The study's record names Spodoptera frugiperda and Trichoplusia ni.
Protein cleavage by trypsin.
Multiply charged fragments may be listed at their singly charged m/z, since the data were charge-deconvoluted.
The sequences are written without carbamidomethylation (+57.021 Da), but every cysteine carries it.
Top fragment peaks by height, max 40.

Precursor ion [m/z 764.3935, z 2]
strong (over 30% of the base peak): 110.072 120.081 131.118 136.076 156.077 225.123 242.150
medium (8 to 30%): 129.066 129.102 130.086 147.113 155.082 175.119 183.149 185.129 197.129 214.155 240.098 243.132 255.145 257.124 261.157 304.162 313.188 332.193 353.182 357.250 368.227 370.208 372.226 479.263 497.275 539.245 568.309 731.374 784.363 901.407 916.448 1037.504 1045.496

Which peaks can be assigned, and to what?
immonium H	110.072
immonium Y	136.076
y1	156.077
a2	214.155
b2-NH3	225.123
b2	242.150
int. LE	243.132
y2	255.145
int. QQ	257.124
b3-NH3	353.182
y3	368.227
b3	370.208
y4-H2O	479.263
y4	497.275
y5	568.309
y6	731.374
y8	916.448
y9	1045.496

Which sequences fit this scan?
IQQLENAYAELVH
How sure: 99%
Also possible: nothing close

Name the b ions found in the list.
b2 and b3.

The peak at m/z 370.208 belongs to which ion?
The signal at m/z 370.208 is annotated b3: the first 3 residues (IQQ), charge 1+.